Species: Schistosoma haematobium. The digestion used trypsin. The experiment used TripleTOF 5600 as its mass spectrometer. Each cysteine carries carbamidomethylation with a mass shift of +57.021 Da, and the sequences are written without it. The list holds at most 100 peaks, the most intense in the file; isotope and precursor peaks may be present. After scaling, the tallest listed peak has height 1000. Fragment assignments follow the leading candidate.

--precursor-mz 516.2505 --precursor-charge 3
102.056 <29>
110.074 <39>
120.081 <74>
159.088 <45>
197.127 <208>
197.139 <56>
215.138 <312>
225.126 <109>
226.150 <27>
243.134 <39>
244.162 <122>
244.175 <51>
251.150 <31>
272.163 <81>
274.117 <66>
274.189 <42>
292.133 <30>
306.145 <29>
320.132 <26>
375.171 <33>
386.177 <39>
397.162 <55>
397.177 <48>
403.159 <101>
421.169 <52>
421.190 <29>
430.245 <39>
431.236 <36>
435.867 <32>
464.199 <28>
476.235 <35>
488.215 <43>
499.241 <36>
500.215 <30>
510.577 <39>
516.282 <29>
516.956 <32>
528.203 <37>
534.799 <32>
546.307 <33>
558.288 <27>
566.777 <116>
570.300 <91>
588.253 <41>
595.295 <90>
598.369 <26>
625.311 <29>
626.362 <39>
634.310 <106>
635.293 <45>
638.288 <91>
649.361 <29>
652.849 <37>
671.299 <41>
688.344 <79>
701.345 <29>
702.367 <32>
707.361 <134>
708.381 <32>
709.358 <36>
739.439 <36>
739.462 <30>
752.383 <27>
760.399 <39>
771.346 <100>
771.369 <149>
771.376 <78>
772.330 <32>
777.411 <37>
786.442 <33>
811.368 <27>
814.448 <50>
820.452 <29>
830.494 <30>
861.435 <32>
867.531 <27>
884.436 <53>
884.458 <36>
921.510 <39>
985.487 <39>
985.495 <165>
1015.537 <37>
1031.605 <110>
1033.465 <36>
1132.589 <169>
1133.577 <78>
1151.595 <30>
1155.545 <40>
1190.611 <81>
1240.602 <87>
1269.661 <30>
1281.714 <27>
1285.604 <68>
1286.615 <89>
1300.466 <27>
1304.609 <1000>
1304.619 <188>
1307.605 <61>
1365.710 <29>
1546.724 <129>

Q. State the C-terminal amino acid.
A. Lysine, i.e. K.

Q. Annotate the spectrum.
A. y(2) at 244.162, y(3) at 430.245, y(5) at 634.310, y(6) at 771.369, y(6)++ at 386.177, y(7) at 884.436, y(8) at 985.495, y(9)++ at 566.777, y(10)++ at 595.295, y(11) at 1304.609, y(12)++ at 709.358, b(2) at 243.134, y(5)-CH4SO at 570.300, y(6)-CH4SO at 707.361, y(7)-CH4SO at 820.452, y(11)-H2O at 1286.615, b(2)-H2O at 225.126, b(4)-H2O at 397.177, a(1) at 102.056, a(2) at 215.138, p-NH3+++ at 510.577, int(GFT) at 306.145, int(DGFT) at 421.169, int(HGM[Oxidation]W) at 528.203, imm(F) at 120.081

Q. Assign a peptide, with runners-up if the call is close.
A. ELDGFTIHGM[Oxidation]WPK
Probability: 0.99